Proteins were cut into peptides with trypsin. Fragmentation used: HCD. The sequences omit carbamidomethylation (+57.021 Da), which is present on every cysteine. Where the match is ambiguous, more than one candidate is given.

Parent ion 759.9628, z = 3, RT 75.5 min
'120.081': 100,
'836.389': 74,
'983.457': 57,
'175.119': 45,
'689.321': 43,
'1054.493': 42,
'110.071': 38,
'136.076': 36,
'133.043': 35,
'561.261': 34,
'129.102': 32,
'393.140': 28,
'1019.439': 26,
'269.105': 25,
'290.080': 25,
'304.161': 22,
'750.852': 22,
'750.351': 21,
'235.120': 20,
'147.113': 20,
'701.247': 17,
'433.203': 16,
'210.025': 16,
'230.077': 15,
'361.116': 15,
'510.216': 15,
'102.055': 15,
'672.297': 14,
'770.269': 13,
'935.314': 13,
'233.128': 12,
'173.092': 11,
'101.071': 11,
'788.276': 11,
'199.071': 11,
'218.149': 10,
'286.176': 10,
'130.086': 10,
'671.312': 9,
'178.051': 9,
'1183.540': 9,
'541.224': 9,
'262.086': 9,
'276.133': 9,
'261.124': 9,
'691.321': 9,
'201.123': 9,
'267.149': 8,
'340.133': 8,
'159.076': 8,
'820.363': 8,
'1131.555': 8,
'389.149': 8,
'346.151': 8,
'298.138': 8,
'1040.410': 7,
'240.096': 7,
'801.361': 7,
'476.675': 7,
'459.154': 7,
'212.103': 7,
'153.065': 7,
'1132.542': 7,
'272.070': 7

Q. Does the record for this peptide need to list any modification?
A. Yes, specifically oxidation on M8.

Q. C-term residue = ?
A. The residue is arginine (R).

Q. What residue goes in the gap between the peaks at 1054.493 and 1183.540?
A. The gap amounts to 129.047; the matching residue is glutamate (E) at residue mass 129.043.

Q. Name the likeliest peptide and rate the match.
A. MHGNTCSM[Oxidation]CEAFFQQEER
Certainty: confident

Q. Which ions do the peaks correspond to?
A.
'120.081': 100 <Imm-F>,
'836.389': 74 <y6>,
'983.457': 57 <y7>,
'175.119': 45 <y1>,
'689.321': 43 <y5>,
'1054.493': 42 <y8>,
'110.071': 38 <Imm-H>,
'136.076': 36 <unknown>,
'133.043': 35 <Imm-C(cam)>,
'561.261': 34 <y4>,
'129.102': 32 <unknown>,
'393.140': 28 <unknown>,
'1019.439': 26 <unknown>,
'269.105': 25 <b2>,
'290.080': 25 <internal-CE>,
'304.161': 22 <y2>,
'750.852': 22 <unknown>,
'750.351': 21 <unknown>,
'235.120': 20 <unknown>,
'147.113': 20 <unknown>,
'701.247': 17 <b6>,
'433.203': 16 <y3>,
'210.025': 16 <unknown>,
'230.077': 15 <unknown>,
'361.116': 15 <internal-CEA>,
'510.216': 15 <unknown>,
'102.055': 15 <Imm-E>,
'672.297': 14 <unknown>,
'770.269': 13 <b7-18>,
'935.314': 13 <b8>,
'233.128': 12 <unknown>,
'173.092': 11 <unknown>,
'101.071': 11 <Imm-Q>,
'788.276': 11 <b7>,
'199.071': 11 <unknown>,
'218.149': 10 <unknown>,
'286.176': 10 <unknown>,
'130.086': 10 <unknown>,
'671.312': 9 <y5-18>,
'178.051': 9 <unknown>,
'1183.540': 9 <y9>,
'541.224': 9 <unknown>,
'262.086': 9 <internal-TC>,
'276.133': 9 <internal-FQ>,
'261.124': 9 <unknown>,
'691.321': 9 <unknown>,
'201.123': 9 <unknown>,
'267.149': 8 <unknown>,
'340.133': 8 <unknown>,
'159.076': 8 <unknown>,
'820.363': 8 <unknown>,
'1131.555': 8 <unknown>,
'389.149': 8 <unknown>,
'346.151': 8 <unknown>,
'298.138': 8 <unknown>,
'1040.410': 7 <unknown>,
'240.096': 7 <unknown>,
'801.361': 7 <unknown>,
'476.675': 7 <unknown>,
'459.154': 7 <b8-18^2>,
'212.103': 7 <unknown>,
'153.065': 7 <unknown>,
'1132.542': 7 <unknown>,
'272.070': 7 <internal-CE-18>

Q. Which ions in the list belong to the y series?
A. y1, y2, y3, y4, y5, y6, y7, y8 and y9.

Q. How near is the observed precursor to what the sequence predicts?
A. theoretical_mz=759.9642; error=-1.8 ppm.

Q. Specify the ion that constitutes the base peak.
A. Peak m/z 120.081 -> Imm-F: the immonium ion of phenylalanine.